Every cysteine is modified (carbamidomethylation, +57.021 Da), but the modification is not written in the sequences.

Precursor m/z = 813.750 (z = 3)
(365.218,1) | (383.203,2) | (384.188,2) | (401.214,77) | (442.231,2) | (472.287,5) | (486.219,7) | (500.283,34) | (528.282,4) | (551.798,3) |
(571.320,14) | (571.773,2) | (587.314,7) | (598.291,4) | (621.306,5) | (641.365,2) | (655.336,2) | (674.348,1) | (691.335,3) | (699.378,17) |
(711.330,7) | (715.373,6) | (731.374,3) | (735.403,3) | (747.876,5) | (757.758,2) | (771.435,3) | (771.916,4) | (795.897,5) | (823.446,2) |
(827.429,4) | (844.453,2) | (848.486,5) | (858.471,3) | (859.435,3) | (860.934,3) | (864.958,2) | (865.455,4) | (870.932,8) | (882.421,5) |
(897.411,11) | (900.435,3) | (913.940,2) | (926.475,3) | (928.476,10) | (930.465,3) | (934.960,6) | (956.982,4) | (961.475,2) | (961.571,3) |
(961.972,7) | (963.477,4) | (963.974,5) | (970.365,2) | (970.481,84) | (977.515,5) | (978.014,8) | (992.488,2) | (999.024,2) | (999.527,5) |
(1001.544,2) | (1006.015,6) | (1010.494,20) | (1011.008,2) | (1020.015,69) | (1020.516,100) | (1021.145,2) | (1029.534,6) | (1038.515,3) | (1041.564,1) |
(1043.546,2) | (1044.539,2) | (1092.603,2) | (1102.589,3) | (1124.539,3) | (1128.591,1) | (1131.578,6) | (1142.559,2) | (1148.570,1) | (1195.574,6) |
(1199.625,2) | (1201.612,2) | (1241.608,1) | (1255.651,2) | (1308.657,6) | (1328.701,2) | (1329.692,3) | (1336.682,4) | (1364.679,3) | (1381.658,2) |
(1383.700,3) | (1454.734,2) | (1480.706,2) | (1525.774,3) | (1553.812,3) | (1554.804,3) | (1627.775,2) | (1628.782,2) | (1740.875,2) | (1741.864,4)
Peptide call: LEDQPQWINALGDFIQAVPER, 0.50; LEDQPQWLNALGDFIQAVPER, 0.50
Leucine and isoleucine cannot be told apart here.
Neutral mass: 2438.228 Da
Fragment assignments for the first candidate:
383.20 → y3-H2O
384.19 → y3-NH3
401.21 → y3
486.22 → b4
500.28 → y4
571.32 → y5
699.38 → y6
711.33 → b6
715.37 → y13^2
771.92 → y14^2
864.96 → y15^2
865.46 → y15^2 13C
897.41 → b7
977.52 → y17^2
978.01 → y17^2 13C
992.49 → b8-H2O
1010.49 → b8
1124.54 → b9
1131.58 → y10
1195.57 → b10
1308.66 → b11
1480.71 → b13
1627.78 → b14
1628.78 → b14 13C

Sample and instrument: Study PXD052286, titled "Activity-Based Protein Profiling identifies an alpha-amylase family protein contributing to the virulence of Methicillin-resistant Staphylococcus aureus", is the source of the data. The sample under study is from Staphylococcus aureus. Proteins were cut into peptides with trypsin. The peptide ions were fragmented by CID; the mass spectrometer was LTQ Orbitrap.